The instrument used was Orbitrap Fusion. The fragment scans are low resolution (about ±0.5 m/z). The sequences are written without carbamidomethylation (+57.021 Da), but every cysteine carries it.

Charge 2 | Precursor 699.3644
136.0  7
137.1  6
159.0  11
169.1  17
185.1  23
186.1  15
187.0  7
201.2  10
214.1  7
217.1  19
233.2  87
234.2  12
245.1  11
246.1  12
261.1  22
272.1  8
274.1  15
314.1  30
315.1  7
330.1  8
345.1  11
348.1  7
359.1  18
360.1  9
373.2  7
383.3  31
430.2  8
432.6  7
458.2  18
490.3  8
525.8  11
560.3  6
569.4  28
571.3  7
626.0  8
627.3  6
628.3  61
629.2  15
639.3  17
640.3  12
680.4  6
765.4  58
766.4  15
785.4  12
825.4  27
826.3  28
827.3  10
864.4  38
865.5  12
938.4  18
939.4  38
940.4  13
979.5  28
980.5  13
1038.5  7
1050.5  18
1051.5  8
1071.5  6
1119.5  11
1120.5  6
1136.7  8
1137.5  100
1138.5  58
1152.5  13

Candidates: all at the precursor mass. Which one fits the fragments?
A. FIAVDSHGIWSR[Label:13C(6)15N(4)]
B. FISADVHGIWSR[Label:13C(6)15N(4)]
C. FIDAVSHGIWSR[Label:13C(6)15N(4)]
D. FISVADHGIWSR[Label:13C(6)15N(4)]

B, FISADVHGIWSR[Label:13C(6)15N(4)].

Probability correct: 99%
Fragment assignments: imm(W) at 159.0; y1 at 185.1; a2 at 233.2; b2 at 261.1; y2 at 272.1; b3-H2O at 330.1; b3 at 348.1; y6++ at 383.3; y3 at 458.2; y8++ at 490.3; y9++ at 525.8; y10-H2O++ at 560.3; y10++ at 569.4; y4 at 571.3; y11++ at 626.0; y5 at 628.3; y5 M+1 at 629.2; y6 at 765.4; y6 M+1 at 766.4; y7 at 864.4; y7 M+1 at 865.5; y8 at 979.5; y8 M+1 at 980.5; y9 at 1050.5; y9 M+1 at 1051.5; y10-H2O at 1119.5; y10 at 1137.5; y10 M+1 at 1138.5